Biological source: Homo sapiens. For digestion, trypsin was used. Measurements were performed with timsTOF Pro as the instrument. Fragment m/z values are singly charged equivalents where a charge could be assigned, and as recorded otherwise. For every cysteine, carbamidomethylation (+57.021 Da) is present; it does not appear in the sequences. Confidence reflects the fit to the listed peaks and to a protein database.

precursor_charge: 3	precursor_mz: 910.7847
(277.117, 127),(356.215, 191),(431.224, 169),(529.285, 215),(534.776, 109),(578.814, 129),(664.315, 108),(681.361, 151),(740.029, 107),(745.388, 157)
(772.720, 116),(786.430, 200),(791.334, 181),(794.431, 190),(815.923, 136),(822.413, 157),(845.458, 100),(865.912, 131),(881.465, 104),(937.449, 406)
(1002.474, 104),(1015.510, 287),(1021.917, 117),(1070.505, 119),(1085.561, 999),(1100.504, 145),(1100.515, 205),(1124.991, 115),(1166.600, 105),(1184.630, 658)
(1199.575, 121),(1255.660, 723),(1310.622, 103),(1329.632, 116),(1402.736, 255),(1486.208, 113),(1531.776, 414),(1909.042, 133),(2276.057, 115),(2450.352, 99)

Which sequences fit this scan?
LELVHHGPMAVAFEVYDDFLHYK
Estimated confidence: 0.99

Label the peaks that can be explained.
277.117 is FE internal, 356.215 is b3, 786.430 is b7, 815.923 is b15(2+), 822.413 is y6, 937.449 is y7, 1085.561 is b10, 1100.504 is y8, 1166.600 is b11-H2O, 1184.630 is b11, 1199.575 is y9, 1255.660 is b12, 1310.622 is y10-H2O, 1402.736 is b13, 1531.776 is b14, 2276.057 is y19

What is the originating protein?
Dipeptidyl peptidase 1 (CTSC, P53634), residues 362 to 384.

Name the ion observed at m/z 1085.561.
Peak m/z 1085.561 -> b10: the first 10 residues (LELVHHGPMA), charge 1+.

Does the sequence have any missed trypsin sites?
No site was missed.